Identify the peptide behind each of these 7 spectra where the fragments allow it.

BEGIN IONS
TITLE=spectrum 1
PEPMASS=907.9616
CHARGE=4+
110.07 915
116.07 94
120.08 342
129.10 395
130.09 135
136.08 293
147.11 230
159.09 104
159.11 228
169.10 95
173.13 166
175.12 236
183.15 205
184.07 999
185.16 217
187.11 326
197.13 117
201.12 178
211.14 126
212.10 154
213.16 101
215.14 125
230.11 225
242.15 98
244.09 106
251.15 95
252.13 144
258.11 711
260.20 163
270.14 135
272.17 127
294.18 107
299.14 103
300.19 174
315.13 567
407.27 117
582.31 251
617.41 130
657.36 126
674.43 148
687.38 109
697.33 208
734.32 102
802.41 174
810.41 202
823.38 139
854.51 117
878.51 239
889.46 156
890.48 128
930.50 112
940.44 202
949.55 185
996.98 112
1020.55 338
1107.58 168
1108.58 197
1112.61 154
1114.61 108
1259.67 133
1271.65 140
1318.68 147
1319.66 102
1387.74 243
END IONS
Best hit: DRFVLSNGHAC[Carbamidomethyl]M[Oxidation]LQYALLHLYGYALTIDDLK via the M+2 peak (prob. 0.90)
Elemental formula: C164H252N42O47S2; Theoretical neutral mass: 3625.8061 Da; Precursor neutral mass: 3627.817 Da (M+2 peak); Stretches of unproven order: D1-G8, H9-Q14, Y15-A16, L18-L20, G22-D29
Ion assignments:
  147.11 y1
  260.20 y2
  1108.58 y10
  1271.65 y11
  889.46 b8
  823.38 b14^2
  940.44 b16^2
  996.98 b17^2
  129.10 y1-H2O
  130.09 y1-NH3
  300.19 int VLS
  110.07 imm(H)
  120.08 imm(F)
  136.08 imm(Y)

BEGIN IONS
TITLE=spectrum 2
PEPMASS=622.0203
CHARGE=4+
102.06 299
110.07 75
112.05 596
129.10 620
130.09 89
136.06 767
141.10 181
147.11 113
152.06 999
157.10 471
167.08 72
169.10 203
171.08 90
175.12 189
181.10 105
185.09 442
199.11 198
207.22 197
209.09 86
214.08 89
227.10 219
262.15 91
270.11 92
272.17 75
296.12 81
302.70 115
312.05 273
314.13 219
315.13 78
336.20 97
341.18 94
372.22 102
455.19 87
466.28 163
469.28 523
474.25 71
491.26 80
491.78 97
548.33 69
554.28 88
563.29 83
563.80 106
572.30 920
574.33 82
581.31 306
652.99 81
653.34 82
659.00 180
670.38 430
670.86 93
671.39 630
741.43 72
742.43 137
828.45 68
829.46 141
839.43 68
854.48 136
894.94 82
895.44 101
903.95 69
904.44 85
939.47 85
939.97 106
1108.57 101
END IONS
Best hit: SPEPAES[Phospho]AS[Phospho]EDELKEQKPPQK via the M+1 peak (prob. 0.85)
Elemental formula: C98H160N26O45P2; Theoretical neutral mass: 2483.0506 Da; Precursor neutral mass: 2484.052 Da (M+1 peak); Stretches of unproven order: S1-P2, P4-E12, E15-K17, P19-Q20
Ion assignments:
  147.11 y1
  372.22 y3
  469.28 y4
  854.48 y7
  491.78 y8^2
  548.33 y9^2
  185.09 b2
  314.13 b3
  129.10 y1-H2O
  130.09 y1-NH3
  167.08 b2-H2O
  296.12 b3-H2O
  157.10 a2
  102.06 imm(E)

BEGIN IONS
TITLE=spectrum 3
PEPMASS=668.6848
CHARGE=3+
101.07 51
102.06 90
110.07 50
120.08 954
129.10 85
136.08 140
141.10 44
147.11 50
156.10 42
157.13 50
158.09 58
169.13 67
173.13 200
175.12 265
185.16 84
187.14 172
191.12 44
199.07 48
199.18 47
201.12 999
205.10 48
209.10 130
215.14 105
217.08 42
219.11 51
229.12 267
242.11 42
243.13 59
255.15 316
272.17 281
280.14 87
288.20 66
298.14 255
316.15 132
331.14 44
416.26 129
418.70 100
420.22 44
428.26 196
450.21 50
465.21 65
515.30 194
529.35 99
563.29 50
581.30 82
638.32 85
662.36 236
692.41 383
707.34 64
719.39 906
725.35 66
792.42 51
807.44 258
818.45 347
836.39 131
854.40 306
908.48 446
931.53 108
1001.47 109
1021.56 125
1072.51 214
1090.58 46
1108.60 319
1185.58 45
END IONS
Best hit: AHASTLGSEFALVGFSGVPR via the M+1 peak (prob. 0.99)
Elemental formula: C90H139N25O27; Theoretical neutral mass: 2002.0272 Da; Precursor neutral mass: 2003.033 Da (M+1 peak); Stretches of unproven order: A1-H2, S4-L6, G17-V18
Ion assignments:
  175.12 y1
  272.17 y2
  428.26 y4
  515.30 y5
  662.36 y6
  719.39 y7
  818.45 y8
  931.53 y9
  209.10 b2
  280.14 b3
  581.30 b6
  638.32 b7
  725.35 b8
  854.40 b9
  1001.47 b10
  1072.51 b11
  1185.58 b12
  158.09 y1-NH3
  255.15 y2-NH3
  450.21 b5-H2O
  563.29 b6-H2O
  707.34 b8-H2O
  836.39 b9-H2O
  418.70 b9-H2O^2
  187.14 int TL-CO
  191.12 int FA-CO
  199.07 int SE-H2O
  205.10 int GF
  215.14 int TL
  217.08 int SE
  219.11 int FA
  102.06 imm(E)
  110.07 imm(H)
  120.08 imm(F)

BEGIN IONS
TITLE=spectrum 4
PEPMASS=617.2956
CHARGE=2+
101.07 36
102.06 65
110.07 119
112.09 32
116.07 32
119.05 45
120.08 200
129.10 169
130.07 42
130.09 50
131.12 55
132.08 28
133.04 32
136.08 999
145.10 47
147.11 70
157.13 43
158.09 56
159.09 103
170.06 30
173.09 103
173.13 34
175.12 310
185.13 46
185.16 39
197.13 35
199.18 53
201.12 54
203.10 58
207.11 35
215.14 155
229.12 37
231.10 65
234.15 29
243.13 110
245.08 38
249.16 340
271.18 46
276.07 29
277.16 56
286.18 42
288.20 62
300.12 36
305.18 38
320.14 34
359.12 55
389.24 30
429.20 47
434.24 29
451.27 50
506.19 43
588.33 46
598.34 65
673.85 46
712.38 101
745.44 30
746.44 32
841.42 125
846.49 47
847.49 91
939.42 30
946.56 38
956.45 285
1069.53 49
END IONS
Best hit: YLDENFYIR via the M+1 peak (prob. 0.90)
Elemental formula: C58H81N13O17; Theoretical neutral mass: 1231.5873 Da; Precursor neutral mass: 1232.577 Da (M+1 peak); Stretches of unproven order: none
Ion assignments:
  175.12 y1
  288.20 y2
  451.27 y3
  598.34 y4
  712.38 y5
  841.42 y6
  956.45 y7
  1069.53 y8
  277.16 b2
  158.09 y1-NH3
  271.18 y2-NH3
  434.24 y3-NH3
  939.42 y7-NH3
  249.16 a2
  201.12 int LD-CO
  229.12 int LD
  245.08 int DE
  359.12 int DEN
  506.19 int DENF
  102.06 imm(E)
  112.09 imm(R-NH3)
  120.08 imm(F)
  136.08 imm(Y)

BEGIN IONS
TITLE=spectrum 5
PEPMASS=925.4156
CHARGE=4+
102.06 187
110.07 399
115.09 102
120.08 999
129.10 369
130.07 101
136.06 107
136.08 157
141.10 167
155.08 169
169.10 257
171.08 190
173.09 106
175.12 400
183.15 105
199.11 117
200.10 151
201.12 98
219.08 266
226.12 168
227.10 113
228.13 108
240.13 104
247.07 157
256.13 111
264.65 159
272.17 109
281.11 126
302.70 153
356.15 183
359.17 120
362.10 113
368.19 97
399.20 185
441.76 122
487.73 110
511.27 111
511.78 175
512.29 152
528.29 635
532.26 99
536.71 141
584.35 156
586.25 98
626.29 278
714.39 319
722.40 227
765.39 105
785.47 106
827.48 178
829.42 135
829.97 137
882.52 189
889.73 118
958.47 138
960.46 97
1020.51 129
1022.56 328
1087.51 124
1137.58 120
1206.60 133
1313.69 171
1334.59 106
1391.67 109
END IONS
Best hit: DSRPTS[Phospho]PHNVSS[Phospho]PVTYRPMDPQNFLSVPGAAGR via the M+1 peak (prob. 0.40); else DSRPT[Phospho]SPHNVS[Phospho]SPVTYRPMDPQN[Deamidated]FLSVPGAAGR (prob. 0.10); else DSRPT[Phospho]SPHNVSS[Phospho]PVTYRPMDPQNFLSVPGAAGR via the M+1 peak (prob. 0.10); else DSRPTS[Phospho]PHNVS[Phospho]SPVTYRPMDPQNFLSVPGAAGR via the M+1 peak (prob. 0.10)
Precursor neutral mass: 3697.633 Da (M+1 peak)
Ion assignments, taking the likeliest candidate:
  175.12 y1
  528.29 y6
  264.65 y6^2
  714.39 y8
  827.48 y9
  1313.69 y13
  359.17 b3
  536.71 b9^2
  586.25 b10^2
  511.27 y6-NH3
  256.13 y6-NH3^2
  626.29 b6-H3PO4
  487.73 b9-H3PO4^2
  200.10 int GAA
  226.12 int PGA
  110.07 imm(H)
  120.08 imm(F)
  136.08 imm(Y)

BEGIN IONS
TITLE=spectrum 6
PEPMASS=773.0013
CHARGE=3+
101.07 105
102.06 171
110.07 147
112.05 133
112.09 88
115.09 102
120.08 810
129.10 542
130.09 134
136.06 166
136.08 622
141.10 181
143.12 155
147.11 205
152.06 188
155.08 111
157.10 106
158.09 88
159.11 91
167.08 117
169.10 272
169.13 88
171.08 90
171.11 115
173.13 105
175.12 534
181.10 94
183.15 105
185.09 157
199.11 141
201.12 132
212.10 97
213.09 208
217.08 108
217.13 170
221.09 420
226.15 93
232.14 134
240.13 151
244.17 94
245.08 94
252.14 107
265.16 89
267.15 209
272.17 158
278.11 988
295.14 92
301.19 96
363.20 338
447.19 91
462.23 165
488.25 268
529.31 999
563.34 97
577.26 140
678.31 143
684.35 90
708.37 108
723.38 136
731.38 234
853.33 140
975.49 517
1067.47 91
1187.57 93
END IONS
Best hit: YGGLPSDNGST[Phospho]PDPFSDPKER via the M+1 peak (prob. 0.50); else YGGLPSDNGS[Phospho]TPDPFSDPKER via the M+1 peak (prob. 0.20); else YGGLPS[Phospho]DNGSTPDPFSDPKER via the M+1 peak (prob. 0.10)
Precursor neutral mass: 2315.982 Da (M+1 peak)
Ion assignments, taking the likeliest candidate:
  175.12 y1
  529.31 y4
  265.16 y4^2
  975.49 y8
  1187.57 y10
  221.09 b2
  278.11 b3
  488.25 b5
  158.09 y1-NH3
  143.12 int GL-CO
  157.10 int PS-CO
  167.08 int PS-H2O
  171.11 int GL
  185.09 int PS
  213.09 int PD
  226.15 int PK
  447.19 int DPFS
  102.06 imm(E)
  112.09 imm(R-NH3)
  120.08 imm(F)
  136.08 imm(Y)

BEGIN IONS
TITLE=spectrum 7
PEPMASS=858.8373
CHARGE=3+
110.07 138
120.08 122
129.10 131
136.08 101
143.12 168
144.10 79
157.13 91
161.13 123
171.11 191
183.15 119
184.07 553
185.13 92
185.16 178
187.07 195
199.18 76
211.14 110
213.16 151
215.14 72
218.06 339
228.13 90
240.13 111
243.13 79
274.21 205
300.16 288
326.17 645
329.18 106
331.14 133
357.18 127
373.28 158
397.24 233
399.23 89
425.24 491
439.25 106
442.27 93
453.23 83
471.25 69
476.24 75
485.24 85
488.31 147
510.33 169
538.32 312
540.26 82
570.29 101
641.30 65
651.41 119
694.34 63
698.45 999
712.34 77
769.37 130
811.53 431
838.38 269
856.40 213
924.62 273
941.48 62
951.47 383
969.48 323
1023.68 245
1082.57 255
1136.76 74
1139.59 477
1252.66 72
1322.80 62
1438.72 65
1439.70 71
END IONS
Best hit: unidentified
Precursor neutral mass: 2573.490 Da

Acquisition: The sample material stems from Neurospora crassa. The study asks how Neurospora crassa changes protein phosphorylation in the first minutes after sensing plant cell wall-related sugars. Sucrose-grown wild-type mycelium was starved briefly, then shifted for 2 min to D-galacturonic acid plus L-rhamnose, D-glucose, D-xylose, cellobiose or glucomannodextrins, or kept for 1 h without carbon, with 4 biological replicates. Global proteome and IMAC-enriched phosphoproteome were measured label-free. Digestion: trypsin. Run on Q Exactive.